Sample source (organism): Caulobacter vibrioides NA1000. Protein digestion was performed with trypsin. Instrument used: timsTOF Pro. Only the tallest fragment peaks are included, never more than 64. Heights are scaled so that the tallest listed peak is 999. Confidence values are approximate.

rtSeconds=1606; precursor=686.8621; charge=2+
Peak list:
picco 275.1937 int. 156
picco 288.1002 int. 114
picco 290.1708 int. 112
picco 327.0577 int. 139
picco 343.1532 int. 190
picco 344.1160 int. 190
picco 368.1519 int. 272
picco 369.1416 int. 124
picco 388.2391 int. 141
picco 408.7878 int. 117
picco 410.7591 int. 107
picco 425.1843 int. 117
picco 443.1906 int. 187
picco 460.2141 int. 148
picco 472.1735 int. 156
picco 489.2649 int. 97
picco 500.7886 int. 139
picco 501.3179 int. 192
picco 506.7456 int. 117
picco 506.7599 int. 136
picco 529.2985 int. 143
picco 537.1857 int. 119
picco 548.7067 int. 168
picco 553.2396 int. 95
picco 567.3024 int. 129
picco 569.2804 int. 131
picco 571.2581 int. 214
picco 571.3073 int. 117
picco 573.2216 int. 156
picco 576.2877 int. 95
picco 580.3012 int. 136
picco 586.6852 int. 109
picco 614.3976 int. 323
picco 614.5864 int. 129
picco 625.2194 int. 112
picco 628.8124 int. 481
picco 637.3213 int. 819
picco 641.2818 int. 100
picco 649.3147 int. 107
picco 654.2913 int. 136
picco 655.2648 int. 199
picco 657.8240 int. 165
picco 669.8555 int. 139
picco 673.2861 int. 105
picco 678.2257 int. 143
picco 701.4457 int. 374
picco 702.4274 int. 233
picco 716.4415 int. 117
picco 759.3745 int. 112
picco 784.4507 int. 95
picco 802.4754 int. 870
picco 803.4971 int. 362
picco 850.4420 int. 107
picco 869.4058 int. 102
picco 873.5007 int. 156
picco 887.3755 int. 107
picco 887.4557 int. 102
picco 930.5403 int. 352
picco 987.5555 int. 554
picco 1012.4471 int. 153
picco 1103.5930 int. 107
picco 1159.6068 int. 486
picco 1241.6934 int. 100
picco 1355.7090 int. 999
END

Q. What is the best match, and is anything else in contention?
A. VNGDGQTSLINVR, confident

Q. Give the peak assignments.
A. 802.4754 -> y7, 637.3213 -> y12²⁺, 987.5555 -> y9, 1159.6068 -> y11, 628.8124 -> y12-NH3²⁺, 930.5403 -> y8, 614.3976 -> y5, 368.1519 -> b4-H2O, 571.2581 -> b6, 655.2648 -> b7-NH3, 501.3179 -> y4, 443.1906 -> b5, 580.3012 -> y11²⁺, 654.2913 -> b7-H2O, 369.1416 -> b4-NH3, 425.1843 -> b5-H2O, 571.3073 -> y11-H2O²⁺, 553.2396 -> b6-H2O

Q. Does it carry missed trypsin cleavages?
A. Missed cleavages: none.